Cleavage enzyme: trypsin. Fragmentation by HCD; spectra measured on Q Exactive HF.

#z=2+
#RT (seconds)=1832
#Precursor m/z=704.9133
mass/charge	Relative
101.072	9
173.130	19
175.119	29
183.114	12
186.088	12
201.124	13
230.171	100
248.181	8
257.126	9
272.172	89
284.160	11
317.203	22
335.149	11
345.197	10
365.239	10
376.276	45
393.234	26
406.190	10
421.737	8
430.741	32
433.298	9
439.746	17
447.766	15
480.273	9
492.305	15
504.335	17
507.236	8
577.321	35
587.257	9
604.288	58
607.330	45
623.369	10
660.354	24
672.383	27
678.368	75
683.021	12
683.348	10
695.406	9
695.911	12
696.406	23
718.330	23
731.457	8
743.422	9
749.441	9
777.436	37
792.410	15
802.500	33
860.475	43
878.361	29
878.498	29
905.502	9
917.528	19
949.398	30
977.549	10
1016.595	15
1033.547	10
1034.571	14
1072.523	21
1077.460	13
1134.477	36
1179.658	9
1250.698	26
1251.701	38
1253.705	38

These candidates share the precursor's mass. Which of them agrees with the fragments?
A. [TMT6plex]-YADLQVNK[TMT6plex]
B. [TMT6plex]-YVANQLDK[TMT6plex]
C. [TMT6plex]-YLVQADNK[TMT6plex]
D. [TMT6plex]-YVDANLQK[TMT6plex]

Option: D; peptide: [TMT6plex]-YVDANLQK[TMT6plex]. Matched ions (b and y): 4 for A, 6 for B, 4 for C and 13 for D.

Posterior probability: 99%
Marked peaks: y1 at 376.276, y2 at 504.335, y4 at 731.457, y5 at 802.500, y6 at 917.528, y7 at 1016.595, b1 at 393.234, b2 at 492.305, b3 at 607.330, b4 at 678.368, b5 at 792.410, b6 at 905.502, b7 at 1033.547, b4-H2O at 660.354, a1 at 365.239, precursor-H2O(2+) at 695.911, precursor-NH3(2+) at 696.406, Q immonium at 101.072, cleaved tag at 230.171